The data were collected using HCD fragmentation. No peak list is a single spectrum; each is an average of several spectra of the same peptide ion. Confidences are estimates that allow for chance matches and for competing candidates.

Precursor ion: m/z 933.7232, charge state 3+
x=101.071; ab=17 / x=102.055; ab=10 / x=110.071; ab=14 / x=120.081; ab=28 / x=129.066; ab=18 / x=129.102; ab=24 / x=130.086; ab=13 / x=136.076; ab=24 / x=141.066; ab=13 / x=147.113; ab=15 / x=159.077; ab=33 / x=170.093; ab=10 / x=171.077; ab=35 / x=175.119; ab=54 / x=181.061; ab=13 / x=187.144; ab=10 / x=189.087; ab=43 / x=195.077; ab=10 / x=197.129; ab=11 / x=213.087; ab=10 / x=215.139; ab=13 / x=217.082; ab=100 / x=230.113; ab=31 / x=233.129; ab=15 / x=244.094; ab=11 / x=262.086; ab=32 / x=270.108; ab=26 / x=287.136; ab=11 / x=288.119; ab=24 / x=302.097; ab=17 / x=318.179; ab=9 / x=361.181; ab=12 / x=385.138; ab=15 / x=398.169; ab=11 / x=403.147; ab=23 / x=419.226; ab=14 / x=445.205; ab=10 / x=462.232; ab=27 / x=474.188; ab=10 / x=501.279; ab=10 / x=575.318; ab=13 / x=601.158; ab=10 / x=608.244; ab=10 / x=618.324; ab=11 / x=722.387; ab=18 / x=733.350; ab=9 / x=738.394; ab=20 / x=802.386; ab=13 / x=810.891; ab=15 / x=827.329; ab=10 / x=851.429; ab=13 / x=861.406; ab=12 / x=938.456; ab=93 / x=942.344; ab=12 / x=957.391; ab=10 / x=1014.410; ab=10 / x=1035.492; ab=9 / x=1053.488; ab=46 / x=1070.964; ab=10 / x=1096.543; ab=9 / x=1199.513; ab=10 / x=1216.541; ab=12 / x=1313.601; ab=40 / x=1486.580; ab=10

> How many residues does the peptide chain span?
Residue count: 25.

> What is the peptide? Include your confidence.
TDADAADLITSDC[+57.0215]DPYDSEFITGER + a sodium ion in place of a proton (+21.982 Da) (site open)
Chance of being right: 0.99

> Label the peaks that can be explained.
175.119 = y1 | 361.181 = y3 | 462.232 = y4 | 575.318 = y5 | 722.387 = y6 | 851.429 = y7 | 938.456 = y8 | 1053.488 = y9 | 1216.541 = y10 | 1313.601 = y11 | 217.082 = b2 | 288.119 = b3 | 403.147 = b4 | 474.188 = b5 | 1486.580 = b14 | 287.136 = y2-NH3 | 445.205 = y4-NH3 | 1035.492 = y9-H2O | 1199.513 = y10-NH3 | 270.108 = b3-H2O | 385.138 = b4-H2O | 189.087 = a2 | 141.066 = int(TG-H2O) | 159.077 = int(TG) | 187.144 = int(IT-CO) | 197.129 = int(IT-H2O) | 213.087 = int(DP) | 215.139 = int(IT) | 302.097 = int(DAD) | 419.226 = int(FITG) | 102.055 = immonium E | 120.081 = immonium F | 136.076 = immonium Y

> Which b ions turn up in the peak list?
b2, b3, b4, b5 and b14.